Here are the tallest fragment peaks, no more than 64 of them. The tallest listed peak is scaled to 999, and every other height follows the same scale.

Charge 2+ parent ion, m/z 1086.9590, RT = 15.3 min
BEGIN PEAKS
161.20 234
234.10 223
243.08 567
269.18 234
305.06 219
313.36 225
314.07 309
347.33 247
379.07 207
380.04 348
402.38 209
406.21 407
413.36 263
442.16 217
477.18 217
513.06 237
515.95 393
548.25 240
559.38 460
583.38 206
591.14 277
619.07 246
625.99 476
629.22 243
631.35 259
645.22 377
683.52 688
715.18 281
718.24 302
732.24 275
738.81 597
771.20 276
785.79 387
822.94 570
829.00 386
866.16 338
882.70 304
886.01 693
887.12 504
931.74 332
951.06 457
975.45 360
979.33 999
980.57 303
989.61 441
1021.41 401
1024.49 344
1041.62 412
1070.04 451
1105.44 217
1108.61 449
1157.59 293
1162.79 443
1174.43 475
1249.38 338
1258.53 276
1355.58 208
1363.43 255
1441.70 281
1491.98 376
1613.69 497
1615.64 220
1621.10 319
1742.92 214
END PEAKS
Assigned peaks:
y2 +SK: 234.10
y3 +A: 305.06
y4 +T: 406.21
y5 +A: 477.18
y6 +A: 548.25
y11: 979.33
y12 +E: 1108.61
y15 +SDM: 1441.70
y17 +GD: 1613.69
b2 +LE: 243.08
b7: 732.24
Putative IDs:
#1 LESTEGDSDMETDSGAAATASK (almost certain, 99%)
Modifications: none | Molecular formula: C84H137N23O42S | Matched intensity: 19% | Protein: Ubiquitin carboxyl-terminal hydrolase (usp14.S, Q641D7) | Location: 215-236 | Taxon: Xenopus laevis | Order taken from the database: L1-E2, S3-E5, G6-D7, S8-M10, T12-A16, S21-K22

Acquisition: Source species: Xenopus laevis. Enzymatic digestion was performed using trypsin. The peptide ions were fragmented by HCD; the mass spectrometer was Orbitrap Fusion. Fragments were measured at unit resolution, so match them within 0.5 m/z.